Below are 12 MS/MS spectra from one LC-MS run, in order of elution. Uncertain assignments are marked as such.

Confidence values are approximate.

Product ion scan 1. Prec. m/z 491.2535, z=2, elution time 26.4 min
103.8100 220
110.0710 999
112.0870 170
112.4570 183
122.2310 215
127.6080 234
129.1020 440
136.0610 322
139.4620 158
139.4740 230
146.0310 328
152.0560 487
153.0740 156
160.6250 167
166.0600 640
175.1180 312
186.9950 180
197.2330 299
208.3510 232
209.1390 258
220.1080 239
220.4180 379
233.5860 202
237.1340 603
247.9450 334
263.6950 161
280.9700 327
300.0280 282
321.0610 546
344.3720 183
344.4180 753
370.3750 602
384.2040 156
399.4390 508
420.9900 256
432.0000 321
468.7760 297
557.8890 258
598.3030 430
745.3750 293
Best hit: VHFGHQTR, probability 35%
Peak labels:
mz,ion
110.0710,immonium H
237.1340,b2
598.3030,y5
175.1180,y1
745.3750,y6
209.1390,a2
112.0870,immonium R-NH3
384.2040,b3

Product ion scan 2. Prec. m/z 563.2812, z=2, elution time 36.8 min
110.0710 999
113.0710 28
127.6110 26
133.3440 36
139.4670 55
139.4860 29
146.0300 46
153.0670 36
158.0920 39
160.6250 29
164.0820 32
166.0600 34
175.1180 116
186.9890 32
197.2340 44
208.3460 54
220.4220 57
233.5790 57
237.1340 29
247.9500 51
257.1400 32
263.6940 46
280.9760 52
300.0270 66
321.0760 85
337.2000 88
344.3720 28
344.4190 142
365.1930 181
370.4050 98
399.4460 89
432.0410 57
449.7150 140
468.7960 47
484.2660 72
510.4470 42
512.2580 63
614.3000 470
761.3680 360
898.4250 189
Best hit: AGVHFGH[+15.9949]QTR, probability 35%
Peak labels:
mz,ion
110.0710,immonium H
614.3000,y5
761.3680,y6
898.4250,y7
365.1930,b4
449.7150,y7^2
175.1180,y1
337.2000,a4
484.2660,a5
512.2580,b5
158.0920,y1-NH3
237.1340,int VH

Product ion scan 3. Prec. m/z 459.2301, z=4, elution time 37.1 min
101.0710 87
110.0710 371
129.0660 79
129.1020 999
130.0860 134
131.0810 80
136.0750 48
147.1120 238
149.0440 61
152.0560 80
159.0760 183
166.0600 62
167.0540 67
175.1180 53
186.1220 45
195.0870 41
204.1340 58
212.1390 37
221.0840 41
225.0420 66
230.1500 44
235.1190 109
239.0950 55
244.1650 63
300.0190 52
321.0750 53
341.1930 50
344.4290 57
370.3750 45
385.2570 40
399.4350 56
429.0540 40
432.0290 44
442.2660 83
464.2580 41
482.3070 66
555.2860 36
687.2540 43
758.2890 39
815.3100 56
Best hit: TKPHVNVGTIGHVDHGK with a calcium ion in place of two protons (+37.947 Da) (unlocalised), probability 40%
Peak labels:
mz,ion
129.1020,y1-H2O
110.0710,immonium H
147.1120,y1
130.0860,y1-NH3
204.1340,y2
341.1930,y3
186.1220,y2-H2O
230.1500,b2
464.2580,b4
212.1390,b2-H2O

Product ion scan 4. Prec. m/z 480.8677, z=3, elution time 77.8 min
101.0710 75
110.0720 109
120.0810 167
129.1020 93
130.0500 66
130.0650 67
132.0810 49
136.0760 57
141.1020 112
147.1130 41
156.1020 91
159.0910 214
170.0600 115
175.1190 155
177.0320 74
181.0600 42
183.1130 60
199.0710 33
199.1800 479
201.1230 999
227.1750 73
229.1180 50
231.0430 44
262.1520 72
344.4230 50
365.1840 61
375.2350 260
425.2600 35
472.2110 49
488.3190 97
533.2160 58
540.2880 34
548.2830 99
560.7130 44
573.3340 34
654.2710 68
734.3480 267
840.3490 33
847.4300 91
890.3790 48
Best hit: DIQDWC[+305.0682]ISR, probability 75%
Peak labels:
mz,ion
201.1230,a2
375.2350,y3
159.0910,immonium W
175.1190,y1
101.0710,immonium Q
262.1520,y2
229.1180,b2

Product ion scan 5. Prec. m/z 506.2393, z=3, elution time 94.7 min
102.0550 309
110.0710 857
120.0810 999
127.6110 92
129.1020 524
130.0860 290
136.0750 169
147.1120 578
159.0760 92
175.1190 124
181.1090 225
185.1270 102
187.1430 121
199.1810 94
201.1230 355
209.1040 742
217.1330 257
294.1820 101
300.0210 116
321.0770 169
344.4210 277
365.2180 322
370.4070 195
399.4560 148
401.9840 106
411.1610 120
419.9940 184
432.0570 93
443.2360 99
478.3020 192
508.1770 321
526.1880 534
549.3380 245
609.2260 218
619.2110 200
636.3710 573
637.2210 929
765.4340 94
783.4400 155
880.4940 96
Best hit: HASDDE[-18.0106]PFSALAFK, probability 55% or HASDD[-18.0106]EPFSALAFK, probability 30%
Positional isomers that this scan does not fully resolve.
Peak labels (first sequence):
mz,ion
120.0810,immonium F
637.2210,b6
110.0710,immonium H
209.1040,b2
147.1120,y1
636.3710,y6
526.1880,b5
129.1020,y1-H2O
365.2180,y3
508.1770,b5-H2O
130.0860,y1-NH3
549.3380,y5
181.1090,a2
609.2260,a6
619.2110,b6-H2O
478.3020,y4
783.4400,y7
411.1610,b4
185.1270,int AL
294.1820,y2
880.4940,y8
765.4340,y7-H2O
159.0760,int AS

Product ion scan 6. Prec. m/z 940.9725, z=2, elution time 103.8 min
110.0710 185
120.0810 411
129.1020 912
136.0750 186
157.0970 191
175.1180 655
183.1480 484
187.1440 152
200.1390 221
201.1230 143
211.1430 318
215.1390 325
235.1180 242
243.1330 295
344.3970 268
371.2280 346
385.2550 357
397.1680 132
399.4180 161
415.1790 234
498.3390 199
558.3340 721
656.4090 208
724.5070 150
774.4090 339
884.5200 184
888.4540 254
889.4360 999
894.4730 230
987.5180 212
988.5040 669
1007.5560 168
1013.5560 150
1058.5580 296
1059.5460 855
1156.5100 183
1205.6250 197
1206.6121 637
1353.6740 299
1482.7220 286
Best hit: IEGVEFFAVN[+0.9840]TDAQALR, probability 98%
Peak labels:
mz,ion
889.4360,y8
129.1020,int GV-CO
1059.5460,y10
558.3340,y5
988.5040,y9
175.1180,y1
1206.6121,y11
120.0810,immonium F
774.4090,y7
215.1390,a2
1353.6740,y12
243.1330,b2
1482.7220,y13
415.1790,int EGVE
157.0970,int GV

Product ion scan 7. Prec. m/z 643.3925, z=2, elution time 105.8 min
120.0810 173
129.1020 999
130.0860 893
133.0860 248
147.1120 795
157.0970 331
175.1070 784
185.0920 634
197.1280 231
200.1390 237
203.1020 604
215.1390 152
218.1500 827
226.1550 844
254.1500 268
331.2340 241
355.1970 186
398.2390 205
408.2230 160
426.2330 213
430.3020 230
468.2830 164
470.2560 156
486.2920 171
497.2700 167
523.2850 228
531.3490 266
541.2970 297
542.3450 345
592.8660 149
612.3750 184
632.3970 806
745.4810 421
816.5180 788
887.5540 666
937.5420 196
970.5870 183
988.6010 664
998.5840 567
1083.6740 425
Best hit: TTLT[-18.0106]AAITTVLAK, probability 75%
Peak labels:
mz,ion
129.1020,y1-H2O
130.0860,y1-NH3
218.1500,y2
632.3970,y6
147.1120,y1
816.5180,y8
175.1070,a2
887.5540,y9
185.0920,b2-H2O
203.1020,b2
1083.6740,y11
745.4810,y7
542.3450,y11^2
541.2970,b6
531.3490,y5
331.2340,y3
200.1390,y2-H2O
197.1280,int LT[-18.0106]
430.3020,y4
523.2850,b6-H2O
937.5420,b10-H2O
970.5870,y10
470.2560,b5
215.1390,int TL
592.8660,y12^2

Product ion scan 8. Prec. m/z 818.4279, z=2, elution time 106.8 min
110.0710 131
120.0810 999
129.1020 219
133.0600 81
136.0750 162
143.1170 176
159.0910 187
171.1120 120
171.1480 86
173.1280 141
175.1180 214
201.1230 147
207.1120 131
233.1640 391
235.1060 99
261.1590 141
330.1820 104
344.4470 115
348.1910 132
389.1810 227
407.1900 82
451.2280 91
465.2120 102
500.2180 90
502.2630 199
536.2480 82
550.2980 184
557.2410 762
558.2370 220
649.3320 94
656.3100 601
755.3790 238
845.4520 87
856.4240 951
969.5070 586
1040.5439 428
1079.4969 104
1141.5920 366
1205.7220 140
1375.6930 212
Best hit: IFSFTALTVVGD[-18.0106]GNGR, probability 85%
Peak labels:
mz,ion
120.0810,immonium F
856.4240,y9
557.2410,y6
656.3100,y7
969.5070,y10
1040.5439,y11
233.1640,a2
1141.5920,y12
755.3790,y8
175.1180,y1
1375.6930,y14
201.1230,int TV
173.1280,int TV-CO
261.1590,b2
348.1910,b3
207.1120,int FS-CO
330.1820,b3-H2O
235.1060,int FS
649.3320,b6-H2O
500.2180,y5
407.1900,int SFTA

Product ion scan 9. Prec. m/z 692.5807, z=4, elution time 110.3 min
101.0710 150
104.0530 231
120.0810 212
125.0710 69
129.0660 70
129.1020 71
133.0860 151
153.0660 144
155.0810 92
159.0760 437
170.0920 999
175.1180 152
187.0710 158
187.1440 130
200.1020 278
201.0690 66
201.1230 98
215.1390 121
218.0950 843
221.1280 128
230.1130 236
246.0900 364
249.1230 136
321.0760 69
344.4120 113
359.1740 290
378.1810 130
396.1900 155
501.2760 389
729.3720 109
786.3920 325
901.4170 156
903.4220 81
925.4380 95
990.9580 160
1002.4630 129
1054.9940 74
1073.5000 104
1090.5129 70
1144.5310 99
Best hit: NMITGAAQMDGAILVVAATDGPMPQTR and a potassium ion in place of a proton (+37.956 Da), position not fixed by the fragments, probability 90%
Peak labels:
mz,ion
218.0950,a2
159.0760,int TG
501.2760,y4
246.0900,b2
786.3920,y7
359.1740,b3
200.1020,int AQ
230.1130,int QT
104.0530,immonium M
990.9580,y19^2
901.4170,y8
175.1180,y1
101.0710,immonium Q
187.1440,int IT-CO
1002.4630,y9
215.1390,int IT
729.3720,y6
1073.5000,y10
1144.5310,y11
925.4380,y18^2
155.0810,int GP
1054.9940,y20^2
1090.5129,y21^2
129.0660,int GA

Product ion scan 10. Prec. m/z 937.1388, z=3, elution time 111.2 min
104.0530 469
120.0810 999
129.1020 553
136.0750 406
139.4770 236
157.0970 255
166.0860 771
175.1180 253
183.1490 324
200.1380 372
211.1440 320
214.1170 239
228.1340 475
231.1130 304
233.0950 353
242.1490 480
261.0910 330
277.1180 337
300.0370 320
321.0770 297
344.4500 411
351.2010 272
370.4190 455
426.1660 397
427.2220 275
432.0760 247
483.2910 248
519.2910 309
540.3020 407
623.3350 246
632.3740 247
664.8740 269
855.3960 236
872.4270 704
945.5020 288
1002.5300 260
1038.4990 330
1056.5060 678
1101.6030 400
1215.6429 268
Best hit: LQVAAGM[+15.9949]ANPSPPVGPALGQQGVNIMEF, probability 60%
Peak labels:
mz,ion
120.0810,immonium F
166.0860,y1
872.4270,b9
1056.5060,b11
242.1490,b2
104.0530,immonium M
426.1660,y3
277.1180,y2-H2O
1038.4990,b11-H2O
519.2910,int PPVGPA
351.2010,int PPVG
483.2910,b5
855.3960,b9-NH3

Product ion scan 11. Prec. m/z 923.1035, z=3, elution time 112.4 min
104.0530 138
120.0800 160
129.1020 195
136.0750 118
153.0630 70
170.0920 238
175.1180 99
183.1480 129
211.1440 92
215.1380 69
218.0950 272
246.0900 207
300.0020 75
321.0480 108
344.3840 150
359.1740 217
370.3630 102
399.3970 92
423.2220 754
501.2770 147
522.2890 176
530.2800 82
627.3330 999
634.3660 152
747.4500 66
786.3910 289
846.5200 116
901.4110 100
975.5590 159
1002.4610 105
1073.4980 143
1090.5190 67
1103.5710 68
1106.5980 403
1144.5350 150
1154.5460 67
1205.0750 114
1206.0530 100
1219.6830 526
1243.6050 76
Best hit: NMITGAAQMDGAILVVAATDGPMPQTR + a potassium ion in place of a proton (+37.956 Da) (site open), probability 40%
Peak labels:
mz,ion
786.3910,y7
218.0950,a2
359.1740,b3
246.0900,b2
1144.5350,y11
501.2770,y4
1073.4980,y10
104.0530,immonium M
1205.0750,y24^2
1002.4610,y9
901.4110,y8
175.1180,y1
1243.6050,y12
1154.5460,y23^2
1090.5190,y21^2

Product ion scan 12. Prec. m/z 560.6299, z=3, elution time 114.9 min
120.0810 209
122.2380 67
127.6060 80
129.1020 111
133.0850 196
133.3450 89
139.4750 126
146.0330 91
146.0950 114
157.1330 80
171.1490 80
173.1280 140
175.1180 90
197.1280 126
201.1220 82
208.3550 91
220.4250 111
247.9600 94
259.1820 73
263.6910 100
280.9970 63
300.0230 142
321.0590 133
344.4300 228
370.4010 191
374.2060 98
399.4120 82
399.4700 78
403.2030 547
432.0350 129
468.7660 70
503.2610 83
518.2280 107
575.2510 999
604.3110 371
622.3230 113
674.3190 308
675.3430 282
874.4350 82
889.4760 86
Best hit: [+26.0157]-IFSFTALTVVGDGNGR, probability 90%
Peak labels:
mz,ion
575.2510,y6
403.2030,y4
604.3110,b5-H2O
674.3190,y7
675.3430,b6-H2O
120.0810,immonium F
173.1280,int TV-CO
622.3230,b5
518.2280,y5
374.2060,b3
175.1180,y1
889.4760,b8-H2O
503.2610,b4-H2O
201.1220,int TV
874.4350,y9
259.1820,a2

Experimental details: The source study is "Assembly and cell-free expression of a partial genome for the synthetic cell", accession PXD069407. Peptides were produced with trypsin as the protease. Acquisition instrument: Q Exactive.